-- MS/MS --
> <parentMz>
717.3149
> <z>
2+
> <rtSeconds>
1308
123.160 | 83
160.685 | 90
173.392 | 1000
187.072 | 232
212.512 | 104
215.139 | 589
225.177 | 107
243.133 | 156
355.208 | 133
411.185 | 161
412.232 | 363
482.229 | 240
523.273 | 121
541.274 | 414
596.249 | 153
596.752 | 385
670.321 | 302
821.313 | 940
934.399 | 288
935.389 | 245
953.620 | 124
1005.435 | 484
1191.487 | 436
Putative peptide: EIGEALC[+47.9847]EEGHAK
Probability correct: 90%
PTMs: trioxidation on C7
Formula: C57H92N16O25S
Explained intensity: 70%
Bond coverage: 8 of 12
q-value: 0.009
Species: Ferrimicrobium acidiphilum
Order taken from the database: E1-I2, G3-E4, H11-K13
Ion assignments: 355.208 (y3 +HAK), 412.232 (y4 +G), 541.274 (y5 +E), 670.321 (y6 +E), 821.313 (y7 +C[+47.9847]), 934.399 (y8 +L), 1005.435 (y9 +A), 1191.487 (y11 +GE), 596.249 (y11++), 243.133 (b2 +EI), 523.273 (y5-H2O), 411.185 (b4-H2O), 482.229 (b5-H2O), 215.139 (a2), 187.072 (internal GE)

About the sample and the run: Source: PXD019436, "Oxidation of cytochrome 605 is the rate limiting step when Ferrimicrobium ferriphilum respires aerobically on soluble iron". This one is from Ferrimicrobium acidiphilum DSM 19497. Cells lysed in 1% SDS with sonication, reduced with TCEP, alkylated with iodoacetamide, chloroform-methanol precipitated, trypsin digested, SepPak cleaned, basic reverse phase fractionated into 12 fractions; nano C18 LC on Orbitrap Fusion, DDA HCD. Sample conditions: run type: fraction series; strain: DSM 19497; material: cells; fraction: basic reverse phase fraction 09. Enzyme: trypsin. The instrument in this experiment was Orbitrap Fusion; ions were fragmented by HCD.